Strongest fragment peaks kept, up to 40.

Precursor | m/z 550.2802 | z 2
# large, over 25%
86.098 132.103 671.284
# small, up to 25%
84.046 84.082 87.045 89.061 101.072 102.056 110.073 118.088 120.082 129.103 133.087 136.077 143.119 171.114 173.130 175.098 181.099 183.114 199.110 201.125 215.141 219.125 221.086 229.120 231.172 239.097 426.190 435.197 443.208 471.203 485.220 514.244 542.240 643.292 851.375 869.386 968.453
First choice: GEFHAEPTVI - 99%
Molecular formula: C50H74N12O16; Share of listed intensity explained: 72%; Source protein: Synemin (SYNM, O15061); Residues: 914-923; Organism: Homo sapiens; Precursor neutral mass: 1098.546 Da
Ions assigned:
- 84.046: imm(E-H2O)
- 86.098: imm(L/I)
- 102.056: imm(E)
- 110.073: imm(H)
- 120.082: imm(F)
- 132.103: y1
- 171.114: internal PT-CO
- 173.130: internal TV-CO
- 181.099: internal PT-H2O
- 183.114: internal TV-H2O
- 199.110: internal PT
- 201.125: internal TV
- 231.172: y2
- 426.190: b8-H2O^2
- 435.197: b8^2
- 443.208: a4
- 471.203: b4
- 485.220: internal EFHA
- 514.244: a5
- 542.240: b5
- 643.292: a6
- 671.284: b6
- 851.375: b8-H2O
- 869.386: b8
- 968.453: b9

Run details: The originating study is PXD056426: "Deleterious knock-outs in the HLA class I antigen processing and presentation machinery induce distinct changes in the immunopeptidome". Sample from Homo sapiens. Experimental condition: strain: HAP1; material: cultured cells; extract: HLA class I immunopeptides (W6/32 immunoprecipitation). Enzyme field: none; sample not digested. MS instrument: Q Exactive HF | fragmentation: HCD.